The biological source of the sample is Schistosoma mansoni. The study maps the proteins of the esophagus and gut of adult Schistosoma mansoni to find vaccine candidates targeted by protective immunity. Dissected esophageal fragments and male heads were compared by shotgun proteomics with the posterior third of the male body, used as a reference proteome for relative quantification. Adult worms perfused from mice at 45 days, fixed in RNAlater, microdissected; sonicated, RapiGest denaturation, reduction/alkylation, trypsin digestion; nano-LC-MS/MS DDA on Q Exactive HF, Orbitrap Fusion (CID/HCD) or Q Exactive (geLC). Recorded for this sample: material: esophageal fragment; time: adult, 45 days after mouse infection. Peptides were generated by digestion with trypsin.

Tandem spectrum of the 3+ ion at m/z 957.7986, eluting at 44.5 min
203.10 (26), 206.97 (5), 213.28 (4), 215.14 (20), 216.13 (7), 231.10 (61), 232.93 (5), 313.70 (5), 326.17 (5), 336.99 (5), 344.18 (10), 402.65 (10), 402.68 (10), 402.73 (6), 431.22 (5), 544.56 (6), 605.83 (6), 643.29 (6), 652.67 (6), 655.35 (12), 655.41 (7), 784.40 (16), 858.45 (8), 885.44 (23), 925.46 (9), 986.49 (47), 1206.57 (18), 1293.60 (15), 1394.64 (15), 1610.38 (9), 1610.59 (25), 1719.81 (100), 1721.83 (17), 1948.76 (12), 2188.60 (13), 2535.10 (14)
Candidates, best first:
  TELTTDIYSKPEVTSGYTTETEHIR | 0.90
Modifications: none; Calculated mass: 2870.3822 Da; Error: -2.9 ppm; Share of listed intensity explained: 68%; Cleavages seen: 10 of 24; Order not fixed by the main ion series: T1-E2, T4-K10, P11-V13, G16-Y17, T21-R25
Marked peaks: {"a(2)": 203.10, "LT internal": 215.14, "SK internal": 216.13, "b(2)": 231.10, "b(3)-H2O": 326.17, "b(3)": 344.18, "LTTD internal": 431.22, "b(6)-H2O": 643.29, "y(5)": 655.35, "y(6)": 784.40, "y(7)": 885.44, "y(8)": 986.49, "y(10)": 1206.57, "y(11)": 1293.60, "y(12)": 1394.64, "y(15)": 1719.81}